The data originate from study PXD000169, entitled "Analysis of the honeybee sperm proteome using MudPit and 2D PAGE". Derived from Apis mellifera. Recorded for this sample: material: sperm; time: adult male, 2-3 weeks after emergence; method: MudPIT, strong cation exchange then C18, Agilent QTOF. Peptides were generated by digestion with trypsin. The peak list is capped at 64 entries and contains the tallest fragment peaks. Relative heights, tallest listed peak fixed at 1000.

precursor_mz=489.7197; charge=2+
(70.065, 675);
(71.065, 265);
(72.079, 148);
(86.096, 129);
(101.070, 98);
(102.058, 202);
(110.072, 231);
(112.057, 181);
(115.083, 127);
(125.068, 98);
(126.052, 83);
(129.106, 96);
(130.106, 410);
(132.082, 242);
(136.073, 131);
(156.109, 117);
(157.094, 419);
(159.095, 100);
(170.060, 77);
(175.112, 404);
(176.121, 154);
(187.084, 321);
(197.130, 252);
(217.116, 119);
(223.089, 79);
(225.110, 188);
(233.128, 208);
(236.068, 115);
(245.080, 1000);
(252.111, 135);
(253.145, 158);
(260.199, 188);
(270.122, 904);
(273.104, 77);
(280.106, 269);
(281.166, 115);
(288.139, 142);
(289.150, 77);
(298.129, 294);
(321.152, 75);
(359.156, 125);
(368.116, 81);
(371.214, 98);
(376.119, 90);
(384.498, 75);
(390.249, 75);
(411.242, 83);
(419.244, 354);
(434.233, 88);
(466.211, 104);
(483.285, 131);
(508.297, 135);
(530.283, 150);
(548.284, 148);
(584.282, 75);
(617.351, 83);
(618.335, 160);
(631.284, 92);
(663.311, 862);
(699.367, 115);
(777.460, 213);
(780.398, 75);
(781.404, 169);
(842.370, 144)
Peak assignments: 175.112 [y(1) +R], 419.244 [y(3) +ML], 548.284 [y(4) +E], 663.311 [y(5) +D], 530.283 [y(4)-H2O], 298.129 [b(2)-H2O], 102.058 [a(1)], 288.139 [a(2)], 376.119 [internal-DEM], 86.096 [immonium L/I], 159.095 [immonium W]
Suggested sequence: EWDEMLR
Estimated confidence: 99%
Chemical formula: C42H63N11O14S
Theoretical neutral mass: 977.4277 Da
Precursor mass error: -2.9 ppm
Protein match: Multiple inositol polyphosphate phosphatase 1 (LOC724619, A0A7M7MSW0)
Organism: Apis mellifera
Measured neutral mass: 977.425 Da
Order not shown by the fragments: E1-W2, M5-L6